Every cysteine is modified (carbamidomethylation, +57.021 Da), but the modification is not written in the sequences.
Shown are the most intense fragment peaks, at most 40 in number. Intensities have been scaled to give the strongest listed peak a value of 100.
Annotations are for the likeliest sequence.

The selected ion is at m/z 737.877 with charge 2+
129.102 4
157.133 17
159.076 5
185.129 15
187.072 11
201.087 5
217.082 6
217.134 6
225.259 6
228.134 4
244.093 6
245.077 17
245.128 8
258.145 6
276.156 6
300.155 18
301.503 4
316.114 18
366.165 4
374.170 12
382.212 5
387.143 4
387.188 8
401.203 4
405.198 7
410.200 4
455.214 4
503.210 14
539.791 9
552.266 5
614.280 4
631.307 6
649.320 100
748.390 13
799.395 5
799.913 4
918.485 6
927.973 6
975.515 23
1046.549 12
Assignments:
  129.102 y1-H2O
  157.133 a2
  159.076 internal-AD-CO
  185.129 b2
  187.072 internal-AD
  201.087 internal-EA
  217.082 internal-DE-CO
  217.134 internal-PF-CO
  228.134 internal-GGL
  245.077 internal-DE
  245.128 internal-PF
  258.145 y2-H2O
  276.156 y2
  300.155 b3
  316.114 internal-ADE
  374.170 internal-PFE
  387.188 y3-H2O
  405.198 y3
  503.210 internal-PFEE
  552.266 y4
  614.280 b7
  631.307 y5-H2O
  649.320 y5
  748.390 y6
  918.485 y8
  975.515 y9
  1046.549 y10
Best hit: LADEAGGLVPFEEK
ID confidence: very high
Theoretical neutral mass: 1473.7351 Da
Share of listed intensity explained: 84%
Bonds covered: 11 of 13

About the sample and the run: The material is from Streptomyces peucetius subsp. caesius. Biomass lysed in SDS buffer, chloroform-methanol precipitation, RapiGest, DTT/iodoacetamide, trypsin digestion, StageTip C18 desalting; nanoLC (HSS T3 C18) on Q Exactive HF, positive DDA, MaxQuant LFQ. The proteins had been digested by trypsin. Measured on Q Exactive HF (HCD).